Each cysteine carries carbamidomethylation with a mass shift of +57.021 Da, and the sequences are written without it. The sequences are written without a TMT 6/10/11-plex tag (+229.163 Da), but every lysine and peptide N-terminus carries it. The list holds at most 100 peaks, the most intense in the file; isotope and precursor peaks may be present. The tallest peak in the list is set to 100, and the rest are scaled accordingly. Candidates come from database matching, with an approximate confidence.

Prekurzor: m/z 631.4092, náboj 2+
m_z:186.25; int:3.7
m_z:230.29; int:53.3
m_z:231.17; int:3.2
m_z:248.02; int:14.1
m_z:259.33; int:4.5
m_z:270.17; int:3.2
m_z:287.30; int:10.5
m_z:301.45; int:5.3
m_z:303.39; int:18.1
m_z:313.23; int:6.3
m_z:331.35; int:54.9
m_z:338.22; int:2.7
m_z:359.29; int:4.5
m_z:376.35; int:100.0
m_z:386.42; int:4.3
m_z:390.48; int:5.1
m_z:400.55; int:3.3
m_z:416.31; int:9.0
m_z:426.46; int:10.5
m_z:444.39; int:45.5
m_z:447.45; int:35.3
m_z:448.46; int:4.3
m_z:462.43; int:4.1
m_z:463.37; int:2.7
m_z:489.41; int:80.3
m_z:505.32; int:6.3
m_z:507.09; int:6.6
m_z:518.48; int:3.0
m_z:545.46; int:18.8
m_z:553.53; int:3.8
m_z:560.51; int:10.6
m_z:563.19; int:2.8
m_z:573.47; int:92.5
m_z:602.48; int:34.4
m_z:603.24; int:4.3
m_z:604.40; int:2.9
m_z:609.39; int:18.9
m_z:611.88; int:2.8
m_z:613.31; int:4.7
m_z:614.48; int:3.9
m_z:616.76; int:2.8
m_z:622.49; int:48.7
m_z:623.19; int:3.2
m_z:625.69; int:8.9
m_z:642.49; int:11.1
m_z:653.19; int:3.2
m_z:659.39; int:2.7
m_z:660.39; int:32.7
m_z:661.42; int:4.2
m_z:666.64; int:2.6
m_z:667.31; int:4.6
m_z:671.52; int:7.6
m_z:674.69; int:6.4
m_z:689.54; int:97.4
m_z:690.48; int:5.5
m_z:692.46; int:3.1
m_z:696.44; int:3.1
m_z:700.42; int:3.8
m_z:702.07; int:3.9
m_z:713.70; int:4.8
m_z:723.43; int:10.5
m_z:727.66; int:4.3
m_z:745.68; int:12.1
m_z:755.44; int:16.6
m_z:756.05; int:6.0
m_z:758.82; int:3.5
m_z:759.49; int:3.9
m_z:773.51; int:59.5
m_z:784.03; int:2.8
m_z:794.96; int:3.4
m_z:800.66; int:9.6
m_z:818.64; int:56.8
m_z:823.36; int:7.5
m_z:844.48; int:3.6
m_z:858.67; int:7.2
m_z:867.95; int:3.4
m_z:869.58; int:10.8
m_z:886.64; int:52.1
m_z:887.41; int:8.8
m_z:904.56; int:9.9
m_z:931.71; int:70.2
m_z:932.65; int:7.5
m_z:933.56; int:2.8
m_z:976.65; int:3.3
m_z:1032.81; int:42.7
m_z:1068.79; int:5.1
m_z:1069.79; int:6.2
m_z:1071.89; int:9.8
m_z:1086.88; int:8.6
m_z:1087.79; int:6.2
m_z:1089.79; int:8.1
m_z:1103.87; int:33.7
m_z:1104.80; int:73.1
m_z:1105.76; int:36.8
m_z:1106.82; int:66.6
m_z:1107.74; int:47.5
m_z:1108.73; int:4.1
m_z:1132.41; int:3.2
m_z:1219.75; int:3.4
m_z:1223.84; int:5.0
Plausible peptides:
  TLESLLK, 0.99
Modified residues: only the fixed ones
Formula: C52[13C]8H106N10[15N]2O16
Theoretical neutral mass: 1260.8059 Da
Error: -1.6 ppm
Backbone bonds with an ion: 6 of 6
From protein: Sphingomyelin phosphodiesterase (Smpd1, Q04519)
Residues: 254-260
Species: Mus musculus
Precursor neutral mass: 1260.804 Da
Order taken from the database: none
Peak labels: [(376.35, "y1"), (689.54, "y4"), (573.47, "b3"), (489.41, "y2"), (931.71, "y6"), (773.51, "b5"), (818.64, "y5"), (331.35, "b1"), (886.64, "b6"), (622.49, "p-H2O(2+)"), (444.39, "b2"), (602.48, "y3"), (660.39, "b4"), (545.46, "a3"), (303.39, "a1"), (755.44, "b5-H2O"), (642.49, "b4-H2O"), (426.46, "b2-H2O"), (800.66, "y5-H2O"), (416.31, "a2"), (671.52, "y4-H2O"), (932.65, "y6 13C"), (858.67, "a6"), (690.48, "y4 13C"), (359.29, "y1-NH3"), (661.42, "b4 13C")]

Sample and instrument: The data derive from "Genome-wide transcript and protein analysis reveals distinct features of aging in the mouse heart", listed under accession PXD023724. Source organism: Mus musculus. The sample was digested using trypsin. Fragmentation by CID; spectra measured on Orbitrap Fusion. Low-resolution MS/MS; allow 0.5 m/z on fragment masses.